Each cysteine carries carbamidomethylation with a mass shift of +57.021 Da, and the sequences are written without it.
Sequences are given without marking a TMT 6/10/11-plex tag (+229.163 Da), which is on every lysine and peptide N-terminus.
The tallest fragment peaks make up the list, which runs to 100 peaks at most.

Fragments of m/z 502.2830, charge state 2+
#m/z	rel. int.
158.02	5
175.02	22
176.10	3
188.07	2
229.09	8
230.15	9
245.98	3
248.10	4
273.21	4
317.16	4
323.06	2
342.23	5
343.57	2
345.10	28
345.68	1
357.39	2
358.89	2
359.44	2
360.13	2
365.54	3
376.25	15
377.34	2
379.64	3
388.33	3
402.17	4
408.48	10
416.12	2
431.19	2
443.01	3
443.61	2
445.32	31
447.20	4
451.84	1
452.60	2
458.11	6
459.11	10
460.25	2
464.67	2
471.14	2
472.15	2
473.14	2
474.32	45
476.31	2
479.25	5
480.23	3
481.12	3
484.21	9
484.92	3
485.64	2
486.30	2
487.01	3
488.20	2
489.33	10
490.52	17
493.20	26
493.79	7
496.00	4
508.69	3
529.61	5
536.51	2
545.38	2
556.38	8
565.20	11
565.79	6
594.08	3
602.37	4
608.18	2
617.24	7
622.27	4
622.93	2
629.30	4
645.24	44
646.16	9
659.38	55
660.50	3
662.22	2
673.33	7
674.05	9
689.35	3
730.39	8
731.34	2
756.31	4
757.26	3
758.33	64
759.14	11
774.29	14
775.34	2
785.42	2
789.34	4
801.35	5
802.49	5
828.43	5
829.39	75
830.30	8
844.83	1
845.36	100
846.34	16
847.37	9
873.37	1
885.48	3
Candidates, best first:
1. DGGWLAR [99%]
Molecular formula: C42[13C]4H71N12[15N]O12
Explained intensity: 44%
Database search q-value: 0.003
Protein: 2-dehydro-3-deoxy-D-gluconate 5-dehydrogenase (kduD, P37769)
Protein's organism: Escherichia coli
Observed mass: 1002.551 Da
Cleavage: one end was not made by the enzyme
Order taken from the database: none
Peak annotations: [(158.02, "y1-NH3+"), (175.02, "y1+"), (229.09, "y2-NH3+"), (317.16, "a1+"), (342.23, "y3-NH3+"), (345.10, "b1+"), (402.17, "b2+"), (459.11, "b3+"), (460.25, "b3+ isotope"), (493.20, "prec-H2O++"), (617.24, "a4+"), (645.24, "b4+"), (646.16, "b4+ isotope"), (659.38, "y6+"), (660.50, "y6+ isotope"), (758.33, "b5+"), (759.14, "b5+ isotope"), (801.35, "a6+"), (829.39, "b6+"), (830.30, "b6+ isotope")]

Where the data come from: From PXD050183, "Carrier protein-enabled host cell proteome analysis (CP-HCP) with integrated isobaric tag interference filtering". The sample was taken from Escherichia coli. Experimental condition: strain: DH5-alpha; material: cell lysate digest; medium: LB broth. Protein cleavage by trypsin. Fragmentation: CID; instrument: Orbitrap Fusion. Fragment m/z values are accurate only to about 0.5.